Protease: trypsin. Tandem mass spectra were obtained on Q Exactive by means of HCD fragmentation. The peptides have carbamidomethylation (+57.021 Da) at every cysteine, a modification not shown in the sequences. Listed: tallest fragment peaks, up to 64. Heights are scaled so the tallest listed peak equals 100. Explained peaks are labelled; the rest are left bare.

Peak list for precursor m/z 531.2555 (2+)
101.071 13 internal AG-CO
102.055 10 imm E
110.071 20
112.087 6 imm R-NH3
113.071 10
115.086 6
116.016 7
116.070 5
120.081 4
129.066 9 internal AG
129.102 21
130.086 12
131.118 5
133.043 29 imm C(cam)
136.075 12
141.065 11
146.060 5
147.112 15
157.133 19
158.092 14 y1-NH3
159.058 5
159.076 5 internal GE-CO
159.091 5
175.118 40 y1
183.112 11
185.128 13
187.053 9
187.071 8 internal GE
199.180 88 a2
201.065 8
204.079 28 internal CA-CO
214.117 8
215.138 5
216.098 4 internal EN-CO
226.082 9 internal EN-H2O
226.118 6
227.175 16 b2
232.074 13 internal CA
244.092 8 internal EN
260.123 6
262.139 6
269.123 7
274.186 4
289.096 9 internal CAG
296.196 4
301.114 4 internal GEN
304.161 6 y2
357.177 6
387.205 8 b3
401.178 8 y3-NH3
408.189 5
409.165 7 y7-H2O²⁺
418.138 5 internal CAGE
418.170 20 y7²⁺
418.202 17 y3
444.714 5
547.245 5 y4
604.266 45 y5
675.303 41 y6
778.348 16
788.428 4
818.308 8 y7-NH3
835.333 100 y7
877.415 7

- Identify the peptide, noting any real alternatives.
  LICAGENER
Confidence: 0.99

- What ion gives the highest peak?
  The annotation at m/z 835.333 is y7, which stands for the last 7 residues (CAGENER), charge 1+.